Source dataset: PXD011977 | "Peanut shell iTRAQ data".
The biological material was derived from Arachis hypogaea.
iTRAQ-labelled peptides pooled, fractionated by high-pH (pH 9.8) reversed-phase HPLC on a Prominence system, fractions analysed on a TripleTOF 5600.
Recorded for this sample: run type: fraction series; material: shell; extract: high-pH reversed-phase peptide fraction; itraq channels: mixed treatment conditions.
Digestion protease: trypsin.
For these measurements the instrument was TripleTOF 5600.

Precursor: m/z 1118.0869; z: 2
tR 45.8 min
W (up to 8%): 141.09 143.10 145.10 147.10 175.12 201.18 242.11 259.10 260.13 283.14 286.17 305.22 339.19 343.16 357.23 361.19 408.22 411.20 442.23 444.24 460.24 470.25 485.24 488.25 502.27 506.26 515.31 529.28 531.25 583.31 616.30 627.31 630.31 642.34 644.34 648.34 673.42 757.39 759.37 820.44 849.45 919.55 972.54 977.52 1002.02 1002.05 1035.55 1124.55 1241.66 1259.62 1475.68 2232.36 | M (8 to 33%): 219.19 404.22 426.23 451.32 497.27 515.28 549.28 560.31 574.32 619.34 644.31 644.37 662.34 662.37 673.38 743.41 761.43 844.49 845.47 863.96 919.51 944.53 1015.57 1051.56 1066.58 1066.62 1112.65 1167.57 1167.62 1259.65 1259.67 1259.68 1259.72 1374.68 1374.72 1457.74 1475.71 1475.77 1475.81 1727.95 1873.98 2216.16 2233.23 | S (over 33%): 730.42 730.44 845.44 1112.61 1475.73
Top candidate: AALTSAFVTDFPAVNGLGVSAAR
Chance of being right: 0.90
Elemental formula: C100H159N27O31
Monoisotopic mass: 2234.1695 Da
Mass error: -4.6 ppm
Backbone bonds with an ion: 8 of 22
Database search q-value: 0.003
Order not shown by the fragments: A1-S5, V8-F11, P12-N15, G16-L17, G18-V19, S20-A22
Matched peaks: 175.12 (y1) | 404.22 (y4) | 426.23 (b5-H2O) | 444.24 (b5) | 497.27 (b6-H2O) | 515.28 (b6) | 560.31 (y6) | 644.34 (b7-H2O) | 662.34 (b7) | 730.42 (y8) | 743.41 (b8-H2O) | 1124.55 (b11) | 1241.66 (y13-NH3) | 1457.74 (y15-NH3)